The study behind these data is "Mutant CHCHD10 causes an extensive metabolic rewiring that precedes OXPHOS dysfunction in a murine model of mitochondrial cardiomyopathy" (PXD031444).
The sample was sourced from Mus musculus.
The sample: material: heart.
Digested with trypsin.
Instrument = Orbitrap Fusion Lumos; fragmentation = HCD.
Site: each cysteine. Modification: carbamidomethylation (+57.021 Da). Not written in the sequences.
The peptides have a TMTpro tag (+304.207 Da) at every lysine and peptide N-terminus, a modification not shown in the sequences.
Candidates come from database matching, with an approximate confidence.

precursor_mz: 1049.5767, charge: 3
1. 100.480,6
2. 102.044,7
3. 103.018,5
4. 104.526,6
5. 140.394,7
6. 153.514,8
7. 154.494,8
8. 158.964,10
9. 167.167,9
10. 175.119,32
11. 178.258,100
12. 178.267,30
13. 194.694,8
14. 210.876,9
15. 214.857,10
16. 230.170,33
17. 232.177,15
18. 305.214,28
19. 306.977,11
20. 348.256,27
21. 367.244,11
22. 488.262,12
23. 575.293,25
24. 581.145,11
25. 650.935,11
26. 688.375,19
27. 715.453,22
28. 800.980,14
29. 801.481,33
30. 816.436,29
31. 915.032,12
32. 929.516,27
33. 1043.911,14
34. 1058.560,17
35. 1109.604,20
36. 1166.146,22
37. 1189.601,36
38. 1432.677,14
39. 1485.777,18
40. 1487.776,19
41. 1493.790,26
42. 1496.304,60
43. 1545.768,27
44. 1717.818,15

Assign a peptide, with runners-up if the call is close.
* KKMEGDLNEMEIQLSQANR	0.99

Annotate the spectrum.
{"175.119": "y_1 +R", "488.262": "y_4 +QAN", "575.293": "y_5 +S", "688.375": "y_6 +L", "816.436": "y_7 +Q", "929.516": "y_8 +I", "1058.560": "y_9 +E", "1189.601": "y_10 +M", "1432.677": "y_12 +NE", "1545.768": "y_13 +L", "1717.818": "y_15 +GD", "650.935": "b_3++ +KKM", "715.453": "b_4++ +E", "801.481": "b_6++ +GD", "1109.604": "b_11++", "1166.146": "b_12++ +I", "305.214": "cleaved tag"}

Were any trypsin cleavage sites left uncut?
The enzyme failed to cut after K1 and K2, giving a count of 2.

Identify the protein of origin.
Myosin-6 (Myh6, Q02566), residues 1618 to 1636 (other genes whose proteins hold it: 1).

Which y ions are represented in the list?
y1, y4, y5, y6, y7, y8, y9, y10, y12, y13 and y15.